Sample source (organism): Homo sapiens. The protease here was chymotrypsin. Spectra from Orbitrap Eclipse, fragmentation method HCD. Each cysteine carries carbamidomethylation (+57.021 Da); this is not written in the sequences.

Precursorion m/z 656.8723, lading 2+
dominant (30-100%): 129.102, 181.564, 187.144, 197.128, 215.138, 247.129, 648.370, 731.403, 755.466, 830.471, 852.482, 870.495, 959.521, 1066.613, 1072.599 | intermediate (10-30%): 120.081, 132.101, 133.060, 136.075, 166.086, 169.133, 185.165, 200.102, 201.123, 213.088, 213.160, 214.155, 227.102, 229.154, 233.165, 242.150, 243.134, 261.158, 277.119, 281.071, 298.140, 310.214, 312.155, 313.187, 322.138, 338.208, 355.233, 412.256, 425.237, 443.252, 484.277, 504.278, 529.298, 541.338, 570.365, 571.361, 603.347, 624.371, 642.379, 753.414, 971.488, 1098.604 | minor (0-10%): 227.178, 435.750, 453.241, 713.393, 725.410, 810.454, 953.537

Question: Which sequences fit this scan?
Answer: TIGKEIIDPVLD - confident, 99%

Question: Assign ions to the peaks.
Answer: 247.129 is y2; 443.252 is y4; 1098.604 is y10; 215.138 is b2; 529.298 is b5; 642.379 is b6; 755.466 is b7; 870.495 is b8; 435.750 is b8++; 484.277 is b9++; 1066.613 is b10; 425.237 is y4-H2O; 197.128 is b2-H2O; 624.371 is b6-H2O; 852.482 is b8-H2O; 187.144 is a2; 185.165 is internal-VL-CO; 213.088 is internal-DP; 213.160 is internal-VL; 227.178 is internal-II; 243.134 is internal-EI; 310.214 is internal-PVL; 312.155 is internal-DPV